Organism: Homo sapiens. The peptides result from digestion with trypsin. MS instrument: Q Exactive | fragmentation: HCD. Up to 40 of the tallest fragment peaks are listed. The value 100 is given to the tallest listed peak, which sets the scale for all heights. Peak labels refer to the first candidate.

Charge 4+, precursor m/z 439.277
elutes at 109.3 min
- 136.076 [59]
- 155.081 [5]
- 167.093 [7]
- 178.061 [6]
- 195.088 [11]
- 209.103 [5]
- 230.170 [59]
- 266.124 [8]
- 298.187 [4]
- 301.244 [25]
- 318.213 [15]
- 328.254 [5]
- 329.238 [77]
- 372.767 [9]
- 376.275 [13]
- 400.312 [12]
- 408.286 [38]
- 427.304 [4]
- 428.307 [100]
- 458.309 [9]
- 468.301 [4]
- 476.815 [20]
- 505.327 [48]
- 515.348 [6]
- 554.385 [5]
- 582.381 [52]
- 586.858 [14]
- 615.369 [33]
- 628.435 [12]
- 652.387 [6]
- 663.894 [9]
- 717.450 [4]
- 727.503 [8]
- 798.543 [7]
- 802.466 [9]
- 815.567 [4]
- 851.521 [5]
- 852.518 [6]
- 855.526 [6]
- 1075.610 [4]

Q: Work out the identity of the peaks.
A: 376.275 y1 +K[TMT6plex] | 372.767 y4(2+) +VLR | 815.567 y5 +A | 408.286 y5(2+) | 476.815 y6(2+) +H | 318.213 y6(3+) | 505.327 y7(2+) +G | 586.858 y8(2+) +Y | 615.369 y9(2+) +G | 663.894 y10(2+) +P | 329.238 b1 +[TMT6plex]-V | 428.307 b2 +V | 582.381 b4 +PG | 802.466 b6 +YG | 515.348 y2-NH3 | 628.435 y3-NH3 | 727.503 y4-NH3 | 798.543 y5-NH3 | 468.301 y6-NH3(2+) | 301.244 a1 | 400.312 a2 | 554.385 a4 | 155.081 int PG | 167.093 int GH-CO | 195.088 int GH | 209.103 int HA | 266.124 int GHA | 136.076 imm. Y | 230.170 intact tag

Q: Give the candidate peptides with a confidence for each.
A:
1) [TMT6plex]-VVPGYGHAVLRK[TMT6plex], probability 99%

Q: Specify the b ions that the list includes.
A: b1, b2, b4 and b6.

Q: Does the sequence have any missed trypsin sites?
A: 1 missed, following R11.

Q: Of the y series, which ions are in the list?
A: y1, y4, y5, y6, y7, y8, y9 and y10.

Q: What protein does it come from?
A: Citrate synthase, mitochondrial (CS, O75390), residues 341 to 352.